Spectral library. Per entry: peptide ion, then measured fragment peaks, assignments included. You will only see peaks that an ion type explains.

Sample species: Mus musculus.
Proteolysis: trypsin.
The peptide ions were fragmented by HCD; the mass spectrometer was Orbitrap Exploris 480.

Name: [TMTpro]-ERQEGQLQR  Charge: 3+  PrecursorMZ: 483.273
157.11=64 [y(1)-H2O]
158.09=136 [y(1)-NH3]
175.12=1000 [y(1)]
186.09=96 [internal GQ]
286.15=213 [y(2)-NH3]
295.68=111 [b(2)++]
303.18=162 [y(2)]
399.24=85 [y(3)-NH3]
416.26=214 [y(3)]
424.24=91 [b(4)++]
434.26=135 [b(1)]
452.75=84 [b(5)++]
499.26=58 [y(8)-NH3++]
507.78=214 [y(8)++]
516.78=513 [b(6)++]
527.30=57 [y(4)-NH3]
544.32=99 [y(4)]
573.34=167 [b(2)-NH3]
590.36=73 [b(2)]
601.35=726 [y(5)]
701.39=115 [b(3)-NH3]
712.38=108 [y(6)-H2O]
730.39=273 [y(6)]
841.42=132 [y(7)-NH3]
858.45=312 [y(7)]
997.52=128 [y(8)-NH3]
1032.54=58 [b(6)]
Chance of being right: 99%

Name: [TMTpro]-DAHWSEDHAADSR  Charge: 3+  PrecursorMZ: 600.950
158.09=60 [y(1)-NH3]
159.09=636 [imm. W]
175.12=136 [y(1)]
181.11=59 [internal AH-CO]
209.10=109 [internal AH]
225.10=33 [internal DH-CO]
245.13=52 [y(2)-NH3]
253.10=43 [internal DH]
262.15=1000 [y(2)]
314.67=111 [b(3)++]
324.13=41 [internal DHA]
324.15=30 [internal HW]
377.18=30 [y(3)]
395.17=48 [internal DHAA]
407.71=64 [b(4)++]
420.24=317 [b(1)]
448.22=84 [y(4)]
463.29=75 [a(2)]
491.28=485 [b(2)]
494.21=27 [y(9)++]
519.26=189 [y(5)]
573.27=78 [b(7)++]
578.74=30 [y(10)-NH3++]
628.34=421 [b(3)]
641.80=42 [b(8)++]
642.30=46 [b(8)++ 13C]
656.31=344 [y(6)]
677.32=32 [b(9)++]
771.34=109 [y(7)]
900.39=85 [y(8)]
969.41=46 [y(9)-H2O]
987.42=234 [y(9)]
1145.53=52 [b(7)]
1155.49=26 [y(10)-H2O]
1173.50=110 [y(10)]
1174.50=120 [y(10) 13C]
Chance of being right: 99%